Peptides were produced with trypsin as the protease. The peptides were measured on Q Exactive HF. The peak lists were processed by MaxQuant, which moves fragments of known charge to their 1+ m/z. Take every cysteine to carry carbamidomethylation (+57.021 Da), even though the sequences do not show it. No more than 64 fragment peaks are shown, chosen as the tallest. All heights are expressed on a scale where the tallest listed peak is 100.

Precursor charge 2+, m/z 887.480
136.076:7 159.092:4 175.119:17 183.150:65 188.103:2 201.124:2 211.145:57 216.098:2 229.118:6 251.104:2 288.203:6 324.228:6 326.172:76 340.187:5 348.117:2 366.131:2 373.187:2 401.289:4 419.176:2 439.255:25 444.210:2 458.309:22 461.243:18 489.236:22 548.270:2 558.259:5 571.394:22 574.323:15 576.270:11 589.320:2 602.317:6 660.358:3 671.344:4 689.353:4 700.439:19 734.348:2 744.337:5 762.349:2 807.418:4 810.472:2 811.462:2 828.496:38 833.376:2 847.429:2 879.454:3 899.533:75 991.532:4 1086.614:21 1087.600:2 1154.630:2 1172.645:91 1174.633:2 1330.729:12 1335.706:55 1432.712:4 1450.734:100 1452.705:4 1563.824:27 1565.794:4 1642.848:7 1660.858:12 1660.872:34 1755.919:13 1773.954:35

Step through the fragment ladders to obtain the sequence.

The 2+ precursor at m/z 887.480 corresponds to a neutral mass of 1772.945 Da.

y ions: C-terminus first, starting mass water plus a proton (19.018):
y1 175.119: +156.101 = R
y2 288.203: +113.084 = L/I
y3 401.289: +113.086 = L/I
y4 458.309: +57.020 = G
y5 571.394: +113.085 = L/I
y6 700.439: +129.045 = E
y7 828.496: +128.057 = Q
y8 899.533: +71.037 = A
y10 1172.645: +273.112 = a gap, perhaps C(+57.02) + L/I, or S + W
y11 1335.706: +163.061 = Y
y12 1450.734: +115.028 = D
y13 1563.824: +113.090 = L/I
y14 1660.872: +97.048 = P
The gap from the last y ion to the whole peptide (MH+) is 113.08, which corresponds to L/I

b series from the N-terminal end, starting value H+ (1.007):
b2 211.145: +210.138 = a gap, perhaps L/I + P
b3 324.228: +113.083 = L/I
b4 439.255: +115.027 = D
b5 602.317: +163.062 = Y
b6 689.353: +87.036 = S

From b 689.353, y 899.533 and the neutral mass: 186.07 = W

The matched sequence, IPIDYSWAQELGLIR, has a theoretical mass of 1772.946 Da. Note that the steps do not separate L from I.

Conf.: confident, 99%
Marked peaks: 136.076 = Imm-Y, 159.092 = Imm-W, 175.119 = y_1+, 183.150 = a_2+, 201.124 = internal ID-CO, 211.145 = b_2+, 229.118 = internal ID, 251.104 = internal YS, 288.203 = y_2+, 324.228 = b_3+, 326.172 = internal PID, 348.117 = internal DYS-H2O, 366.131 = internal DYS, 401.289 = y_3+, 439.255 = b_4+, 458.309 = y_4+, 489.236 = internal PIDY, 571.394 = y_5+, 574.323 = a_5+, 576.270 = internal PIDYS, 602.317 = b_5+, 671.344 = b_6-H2O+, 689.353 = b_6+, 700.439 = y_6+, 762.349 = internal PIDYSW, 811.462 = y_7-NH3+, 828.496 = y_7+, 899.533 = y_8+, 1154.630 = y_10-H2O+, 1172.645 = y_10+, 1335.706 = y_11+, 1432.712 = y_12-H2O+, 1450.734 = y_12+, 1563.824 = y_13+, 1642.848 = y_14-H2O+, 1660.872 = y_14+, 1773.954 = precursor+